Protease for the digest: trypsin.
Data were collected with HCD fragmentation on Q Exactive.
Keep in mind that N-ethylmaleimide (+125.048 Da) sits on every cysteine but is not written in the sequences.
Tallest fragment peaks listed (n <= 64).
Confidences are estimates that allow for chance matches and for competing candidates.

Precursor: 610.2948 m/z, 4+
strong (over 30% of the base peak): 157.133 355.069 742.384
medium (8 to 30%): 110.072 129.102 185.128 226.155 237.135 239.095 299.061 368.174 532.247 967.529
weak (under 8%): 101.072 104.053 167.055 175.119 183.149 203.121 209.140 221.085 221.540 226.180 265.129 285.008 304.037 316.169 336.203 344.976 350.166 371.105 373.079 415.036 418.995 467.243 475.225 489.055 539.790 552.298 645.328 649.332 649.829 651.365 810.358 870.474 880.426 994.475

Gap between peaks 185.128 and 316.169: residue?
The gap amounts to 131.041; the matching residue is methionine (M) at residue mass 131.040.

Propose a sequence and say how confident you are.
* ALMVHVGGDNM(ox)SDQPKPLGGGGER (prob. 99%)

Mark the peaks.
a2	157.133
y8	742.384
imm. H	110.072
internal-MVH	368.174
b2	185.128
y6	532.247
y10	967.529
imm. M	104.053
y1	175.119
internal-MVHV	467.243
y7	645.328
b3	316.169
b9	880.426
b5	552.298
y5	475.225
imm. Q	101.072
b10	994.475
internal-VHV	336.203
y13 2+ iso1	649.829
y9	870.474
y13 2+	649.332
y11-NH3 2+	539.790
b6	651.365

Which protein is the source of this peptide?
Superoxide dismutase [Cu-Zn] (sodC, P0AGD2), residues 143 to 166.

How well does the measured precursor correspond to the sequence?
Error +0.9 ppm vs. calculated m/z 610.2942.

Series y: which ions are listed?
y1, y5, y6, y7, y8, y9, y10 and y13.

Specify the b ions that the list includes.
b2, b3, b5, b6, b9 and b10.